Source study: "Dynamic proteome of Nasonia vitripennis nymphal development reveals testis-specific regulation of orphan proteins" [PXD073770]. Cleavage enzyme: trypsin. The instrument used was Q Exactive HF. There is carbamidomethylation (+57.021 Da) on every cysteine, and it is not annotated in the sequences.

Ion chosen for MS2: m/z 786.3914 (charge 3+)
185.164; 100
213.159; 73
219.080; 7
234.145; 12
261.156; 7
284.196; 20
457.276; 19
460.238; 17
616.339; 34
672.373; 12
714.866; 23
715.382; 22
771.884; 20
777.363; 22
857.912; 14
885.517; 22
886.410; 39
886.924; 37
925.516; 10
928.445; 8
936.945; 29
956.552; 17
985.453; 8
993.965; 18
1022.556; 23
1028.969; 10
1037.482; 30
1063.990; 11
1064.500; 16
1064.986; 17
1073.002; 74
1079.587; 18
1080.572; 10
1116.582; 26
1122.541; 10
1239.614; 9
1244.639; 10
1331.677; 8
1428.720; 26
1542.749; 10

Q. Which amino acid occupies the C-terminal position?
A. K, lysine.

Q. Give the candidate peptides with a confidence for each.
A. IVASNTGGDNPSQCAVAVRPESK
P(correct): 0.99

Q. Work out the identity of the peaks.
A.
y(2) 234.145
y(4) 460.238
y(5) 616.339
y(8) 885.517
y(9) 956.552
y(10) 1116.582
y(11) 1244.639
y(12) 1331.677
y(13) 1428.720
y(13)^2+ 714.866
y(14) 1542.749
y(14)^2+ 771.884
y(16)^2+ 857.912
y(18)^2+ 936.945
y(19)^2+ 993.965
y(20)^2+ 1037.482
y(21)^2+ 1073.002
y(22)^2+ 1122.541
b(2) 213.159
b(3) 284.196
y(19)-NH3^2+ 985.453
y(20)-NH3^2+ 1028.969
y(21)-H2O^2+ 1063.990
y(21)-NH3^2+ 1064.500
a(2) 185.164

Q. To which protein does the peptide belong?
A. Obscurin (A0A7M7QAM3), residues 3858 to 3880 (not unique: other genes encoding it, 8).

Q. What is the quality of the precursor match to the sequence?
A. The theoretical m/z is 786.3887, which gives an error of +3.5 ppm.

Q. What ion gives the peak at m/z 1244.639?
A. m/z 1244.639 represents y(11), namely the last 11 residues (QCAVAVRPESK), charge 1+.